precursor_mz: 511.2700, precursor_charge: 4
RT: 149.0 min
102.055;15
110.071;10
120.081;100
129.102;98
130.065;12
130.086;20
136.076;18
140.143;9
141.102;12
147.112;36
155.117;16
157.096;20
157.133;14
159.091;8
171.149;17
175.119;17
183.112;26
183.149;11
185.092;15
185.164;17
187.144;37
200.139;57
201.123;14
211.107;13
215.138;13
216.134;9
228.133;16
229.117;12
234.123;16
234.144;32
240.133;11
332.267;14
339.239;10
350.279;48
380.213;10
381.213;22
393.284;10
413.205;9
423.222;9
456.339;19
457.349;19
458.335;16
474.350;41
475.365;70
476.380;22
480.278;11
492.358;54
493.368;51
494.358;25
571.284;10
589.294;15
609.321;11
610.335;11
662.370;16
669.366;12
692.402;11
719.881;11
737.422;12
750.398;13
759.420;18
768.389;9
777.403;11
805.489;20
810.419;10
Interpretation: NLNFDTTEEKLKEVFSK - 90%
Formula: C91H144N22O31 | Share of listed intensity explained: 37% | Species: Homo sapiens
What each peak is:
147.112,y1
234.144,y2
381.213,y3
480.278,y4
609.321,y5
737.422,y6
669.366,y11 2+
719.881,y12 2+
777.403,y13 2+
228.133,b2
129.102,y1-H2O
130.086,y1-NH3
216.134,y2-H2O
610.335,y10-NH3 2+
768.389,y13-H2O 2+
211.107,b2-NH3
200.139,a2
102.055,imm(E)
120.081,imm(F)

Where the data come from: Organism of origin: Homo sapiens. Recorded for this sample: material: peripheral blood mononuclear cells; treatment: inflammatory stimulation; extract: nuclear proteins; method: Q Exactive LC-MS/MS. Digestion enzyme: trypsin. Acquired with HCD fragmentation.